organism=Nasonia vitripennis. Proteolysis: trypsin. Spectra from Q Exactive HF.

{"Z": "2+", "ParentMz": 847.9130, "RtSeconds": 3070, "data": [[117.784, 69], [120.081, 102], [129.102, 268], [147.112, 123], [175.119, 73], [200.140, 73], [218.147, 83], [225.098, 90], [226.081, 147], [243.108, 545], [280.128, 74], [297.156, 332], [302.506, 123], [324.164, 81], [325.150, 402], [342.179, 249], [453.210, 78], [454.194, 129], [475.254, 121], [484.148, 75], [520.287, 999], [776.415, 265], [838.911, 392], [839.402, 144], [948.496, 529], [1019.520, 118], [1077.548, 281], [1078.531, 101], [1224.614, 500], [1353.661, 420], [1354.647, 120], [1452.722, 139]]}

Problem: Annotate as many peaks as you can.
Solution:
y1	147.112
y2	218.147
y4	475.254
y7	776.415
y9	948.496
y10	1077.548
y11	1224.614
y12	1353.661
y13	1452.722
b2	243.108
b3	342.179
y1-H2O	129.102
y2-H2O	200.140
b2-H2O	225.098
b2-NH3	226.081
b3-H2O	324.164
b3-NH3	325.150
b4-H2O	453.210
b4-NH3	454.194
prec-H2O 2+	838.911
prec-NH3 2+	839.402
Imm-F	120.081

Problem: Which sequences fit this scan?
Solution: QNVEFETATSIEQAK
Est. probability: 99%

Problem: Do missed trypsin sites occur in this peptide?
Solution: Missed cleavages: none.

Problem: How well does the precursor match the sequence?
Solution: Calculation gives m/z 847.9152, hence an error of -2.6 ppm.